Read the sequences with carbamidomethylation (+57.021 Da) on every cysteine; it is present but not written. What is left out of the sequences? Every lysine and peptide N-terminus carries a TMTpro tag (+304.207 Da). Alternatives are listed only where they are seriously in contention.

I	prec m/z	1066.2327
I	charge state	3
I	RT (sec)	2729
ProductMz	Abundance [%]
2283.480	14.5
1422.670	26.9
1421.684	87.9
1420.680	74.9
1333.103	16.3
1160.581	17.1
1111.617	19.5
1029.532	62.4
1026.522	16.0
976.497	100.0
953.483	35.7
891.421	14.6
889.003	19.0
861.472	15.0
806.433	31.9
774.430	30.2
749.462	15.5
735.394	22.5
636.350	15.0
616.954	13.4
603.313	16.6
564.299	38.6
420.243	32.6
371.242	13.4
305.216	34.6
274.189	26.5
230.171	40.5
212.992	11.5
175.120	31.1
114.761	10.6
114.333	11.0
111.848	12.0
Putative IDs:
1) DSGPLSDPITGKPYMPLSEAEEVR: good
Modified residues: only the fixed ones; Formula: C128[13C]14H228N30[15N]4O46S; Monoisotopic mass: 3195.6619 Da; Share of listed intensity explained: 63%; Bonds covered: 11 of 23; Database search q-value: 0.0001; Observed mass: 3195.676 Da; Residues the ladder does not order: S2-G3, P4-L5, P8-K12, P13-Y14, P16-E19, A20-E22
Assignments:
  175.120 y(1)
  274.189 y(2)
  305.216 cleaved tag
  420.243 b(1)
  564.299 b(3)
  603.313 y(5)
  774.430 b(5)
  861.472 b(6)
  889.003 b(12)(2+)
  976.497 b(7)
  1029.532 y(9)
  1160.581 y(10)
  1420.680 y(12)
  1421.684 y(12) 13C

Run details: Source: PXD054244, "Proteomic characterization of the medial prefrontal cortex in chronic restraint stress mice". Sample species: Mus musculus. Sample conditions: material: medial prefrontal cortex. Digestion enzyme: trypsin. Tandem mass spectra were obtained on Orbitrap Fusion Lumos.